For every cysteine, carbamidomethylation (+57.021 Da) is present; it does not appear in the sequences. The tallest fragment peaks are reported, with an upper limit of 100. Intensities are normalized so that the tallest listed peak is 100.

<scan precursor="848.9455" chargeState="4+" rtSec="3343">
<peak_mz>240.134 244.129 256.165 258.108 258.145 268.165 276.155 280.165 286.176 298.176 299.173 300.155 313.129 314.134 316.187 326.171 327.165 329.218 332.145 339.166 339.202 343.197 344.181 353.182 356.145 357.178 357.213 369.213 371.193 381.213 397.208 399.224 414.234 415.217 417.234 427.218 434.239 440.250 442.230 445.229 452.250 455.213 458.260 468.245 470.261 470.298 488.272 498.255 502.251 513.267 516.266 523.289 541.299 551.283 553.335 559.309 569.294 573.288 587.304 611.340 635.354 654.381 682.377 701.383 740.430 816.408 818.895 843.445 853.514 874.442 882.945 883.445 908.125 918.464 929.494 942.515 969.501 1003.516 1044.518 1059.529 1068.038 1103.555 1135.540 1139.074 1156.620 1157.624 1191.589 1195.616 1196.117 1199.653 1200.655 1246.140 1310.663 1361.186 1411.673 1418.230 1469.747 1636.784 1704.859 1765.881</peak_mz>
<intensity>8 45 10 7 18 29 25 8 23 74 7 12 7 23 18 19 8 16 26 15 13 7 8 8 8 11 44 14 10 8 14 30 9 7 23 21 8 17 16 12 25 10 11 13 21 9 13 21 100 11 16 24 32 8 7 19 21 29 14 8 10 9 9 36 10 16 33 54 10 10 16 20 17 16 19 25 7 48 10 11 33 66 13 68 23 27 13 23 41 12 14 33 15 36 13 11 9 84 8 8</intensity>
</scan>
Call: TTLTAAITQ(+0.98)TLAAEGLAKPQGYFDIDKAPEEK [0.65]; TTLTAAITQTLAAEGLAKPQGYFDIDKAPEEK selected as M+1 [0.30]
Protein match: Elongation factor Tu (tuf, B5Y989); Location: 26-57; Protein's organism: Coprothermobacter proteolyticus; Precursor neutral mass: 3391.753 Da
Annotated peaks, taking the likeliest candidate: 244.129 internal DK, 256.165 internal AAI, 258.108 internal AEG, 258.145 y2-H2O, 268.165 internal LTA-H2O, 276.155 y2, 286.176 internal LTA, 298.176 b3-H2O, 300.155 internal EGL, 314.134 internal TQ(+0.98)T-H2O, 316.187 b3, 326.171 internal ITQ(+0.98)-H2O, 332.145 internal TQ(+0.98)T, 344.181 internal ITQ(+0.98), 356.145 internal PEE, 357.213 internal IDK, 371.193 internal AEGL, 399.224 b4-H2O, 415.217 internal AITQ(+0.98), 417.234 b4, 445.229 internal ITQ(+0.98)T, 470.261 b5-H2O, 488.272 b5, 502.251 y4, 541.299 b6-H2O, 559.309 b6, 573.288 y5, 654.381 b7-H2O, 701.383 y6, 816.408 y7, 818.895 y14(2+), 882.945 y15(2+), 883.445 y15(2+) isotope, 918.464 y16(2+), 929.494 y8, 1044.518 y9, 1059.529 y19-NH3(2+), 1068.038 y19(2+), 1103.555 y20(2+), 1139.074 y21(2+), 1191.589 y10, 1195.616 y22(2+), 1196.117 y22(2+) isotope, 1246.140 y23(2+), 1310.663 y24(2+), 1361.186 y25(2+), 1411.673 y12, 1636.784 y14

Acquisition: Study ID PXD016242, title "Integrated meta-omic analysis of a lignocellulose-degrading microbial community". Sample conditions: organism: SEM1b microbial consortium (Ruminiclostridium thermocellum, Coprothermobacter proteolyticus, Methanothermobacter thermautotrophicus and others); material: cells from culture; medium: spruce cellulose medium; time: 23 h. Enzymatic digestion was performed using trypsin. Spectra from Q Exactive, fragmentation method HCD.